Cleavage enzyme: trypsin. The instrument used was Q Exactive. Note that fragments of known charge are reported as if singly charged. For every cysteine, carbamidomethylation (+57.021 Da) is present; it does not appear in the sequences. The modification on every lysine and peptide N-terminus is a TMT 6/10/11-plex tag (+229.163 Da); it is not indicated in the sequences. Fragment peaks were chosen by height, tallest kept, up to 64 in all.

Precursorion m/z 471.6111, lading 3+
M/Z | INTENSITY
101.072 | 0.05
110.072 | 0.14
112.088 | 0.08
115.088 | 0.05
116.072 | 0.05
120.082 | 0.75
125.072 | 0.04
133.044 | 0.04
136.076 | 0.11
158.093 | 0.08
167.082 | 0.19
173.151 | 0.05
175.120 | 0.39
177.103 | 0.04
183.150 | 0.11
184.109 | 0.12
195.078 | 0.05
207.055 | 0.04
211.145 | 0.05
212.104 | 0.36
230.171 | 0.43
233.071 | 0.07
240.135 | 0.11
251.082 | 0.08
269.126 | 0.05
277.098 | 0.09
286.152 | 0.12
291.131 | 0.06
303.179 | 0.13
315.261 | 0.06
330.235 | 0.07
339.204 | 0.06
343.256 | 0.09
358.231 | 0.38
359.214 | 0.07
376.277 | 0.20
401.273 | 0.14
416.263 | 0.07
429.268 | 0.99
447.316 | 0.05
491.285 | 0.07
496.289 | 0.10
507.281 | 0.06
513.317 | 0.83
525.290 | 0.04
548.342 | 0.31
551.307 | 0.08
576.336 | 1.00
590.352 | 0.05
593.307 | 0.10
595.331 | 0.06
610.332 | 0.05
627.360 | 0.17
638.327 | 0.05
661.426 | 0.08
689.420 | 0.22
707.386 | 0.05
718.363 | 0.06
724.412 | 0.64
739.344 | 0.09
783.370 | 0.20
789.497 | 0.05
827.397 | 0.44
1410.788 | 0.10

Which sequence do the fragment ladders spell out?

The precursor, m/z 471.6111 with charge state 3+, has neutral mass 1411.811 Da.

y series (read from the C-terminus; start 19.018, water plus a proton):
y1 175.120: +156.102 = R
y2 303.179: +128.059 = Q
y3 416.263: +113.084 = L/I
y4 513.317: +97.054 = P
y5 627.360: +114.043 = N
y6 724.412: +97.052 = P
The last y ion falls 688.41 short of MH+, which corresponds to residues left unassigned

The b series is read from the N-terminus and starts from a proton (1.007):
b1 358.231: +357.224 = Q with the terminal +229.16
b2 429.268: +71.037 = A
b3 576.336: +147.068 = F
b4 689.420: +113.084 = L/I

The matched peptide is QAFIPNPIQR, calculated mass 1411.814 Da. The masses do not tell L from I, so that choice is not read from the ladders.

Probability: 99%
Peak identities: 175.120 = y1+ +R, 303.179 = y2+ +Q, 416.263 = y3+ +I, 513.317 = y4+ +P, 627.360 = y5+ +N, 724.412 = y6+ +P, 358.231 = b1+ +Q, 429.268 = b2+ +A, 576.336 = b3+ +F, 689.420 = b4+ +I, 158.093 = y1-NH3+, 286.152 = y2-NH3+, 496.289 = y4-NH3+, 610.332 = y5-NH3+, 707.386 = y6-NH3+, 330.235 = a1+, 401.273 = a2+, 548.342 = a3+, 661.426 = a4+, 183.150 = internal IP-CO, 184.109 = internal PN-CO, 211.145 = internal IP, 212.104 = internal PN, 339.204 = internal PIQ, 101.072 = imm. Q, 112.088 = imm. R-NH3, 120.082 = imm. F, 230.171 = whole tag